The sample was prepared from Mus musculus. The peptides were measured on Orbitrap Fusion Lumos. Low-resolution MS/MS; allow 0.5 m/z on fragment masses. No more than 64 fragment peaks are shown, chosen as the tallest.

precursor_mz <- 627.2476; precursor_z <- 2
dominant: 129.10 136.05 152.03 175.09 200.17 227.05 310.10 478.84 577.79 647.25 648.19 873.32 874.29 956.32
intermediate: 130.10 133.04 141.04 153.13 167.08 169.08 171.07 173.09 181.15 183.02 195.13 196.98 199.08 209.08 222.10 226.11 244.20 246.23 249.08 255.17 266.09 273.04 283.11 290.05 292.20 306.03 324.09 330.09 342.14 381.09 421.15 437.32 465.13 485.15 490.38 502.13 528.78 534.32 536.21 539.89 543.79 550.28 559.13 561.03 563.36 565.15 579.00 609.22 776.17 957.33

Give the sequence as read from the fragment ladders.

Charge 2+ and m/z 627.2476 put the neutral mass of the precursor at 1252.481 Da.

y fragments, read from the C-terminus, starting with one water and one proton (19.018):
y1 175.09: +156.07 = R
y2 290.05: +114.96 = D
y4 550.28: +260.23 = perhaps E + M, or F + L/I, or L/I + M(+15.99), or P + Y (order unknown)
y5 647.25: +96.97 = P
y6 776.17: +128.92 = E
y7 873.32: +97.15 = P
From the last y ion up to MH+: 380.17 = residues left unassigned

Start at 1.007 (a proton) and follow the b series from the N-terminus:
b2 200.17: +199.16 = perhaps A + K/Q (order unknown)
b? 381.09: +180.92 = residues left unassigned

Sequence with mass gaps: [199.16][180.92]PEP[260.23]DR.

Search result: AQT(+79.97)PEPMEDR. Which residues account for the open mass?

The gap of 199.16 is AQ, calculated 199.096.
The gap of 180.92 is T(+79.97), calculated 181.014.
The gap of 260.23 is ME, calculated 260.083.
Calculated mass 1252.480 Da; observed 1252.481 Da.

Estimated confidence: confident, 99%
Labelled peaks:
- y_5, 647.25
- y_7, 873.32
- y_1, 175.09
- y_8-H3PO4, 956.32
- prec-H3PO4²⁺, 577.79
- y_7 13C, 874.29
- y_8-H3PO4²⁺, 478.84
- b_2, 200.17
- y_5 13C, 648.19
- y_5²⁺, 324.09
- y_2, 290.05
- b_3, 381.09
- y_8-H3PO4 13C, 957.33
- y_7²⁺, 437.32
- b_3-H3PO4, 283.11
- b_2-NH3, 183.02
- y_4, 550.28
- y_6, 776.17